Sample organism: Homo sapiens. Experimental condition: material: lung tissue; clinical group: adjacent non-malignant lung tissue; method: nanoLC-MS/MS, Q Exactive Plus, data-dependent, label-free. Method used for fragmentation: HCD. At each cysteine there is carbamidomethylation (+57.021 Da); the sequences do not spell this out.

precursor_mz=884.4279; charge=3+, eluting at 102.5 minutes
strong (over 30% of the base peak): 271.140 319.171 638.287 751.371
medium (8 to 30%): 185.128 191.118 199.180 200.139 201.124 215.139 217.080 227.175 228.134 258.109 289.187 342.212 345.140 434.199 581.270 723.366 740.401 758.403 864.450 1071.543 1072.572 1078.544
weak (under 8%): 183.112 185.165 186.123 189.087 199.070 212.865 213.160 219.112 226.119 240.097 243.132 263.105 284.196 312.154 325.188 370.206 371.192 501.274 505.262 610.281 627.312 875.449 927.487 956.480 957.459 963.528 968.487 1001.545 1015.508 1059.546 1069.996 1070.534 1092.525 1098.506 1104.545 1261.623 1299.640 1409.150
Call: TLCPGVTDAAKACN[Deamidated]LDVILGFDGSR
Estimated confidence: 80%
Lower-ranked matches: TLCPGVTDAAKACNLDVILGFDGSR with an M+1 precursor [5%]
Either deamidation, or the instrument picked a heavier isotope.
Protein's organism: Homo sapiens | Measured neutral mass: 2650.262 Da
Peak identities, assuming the first: b(2) (215.14) | internal DAA (258.11) | internal ILG (284.20) | y(3) (319.17) | internal AAKA (342.21) | y(4) (434.20) | y(5) (581.27) | y(6) (638.29) | y(7) (751.37) | y(8) (864.45) | y(9) (963.53) | y(10) (1078.54)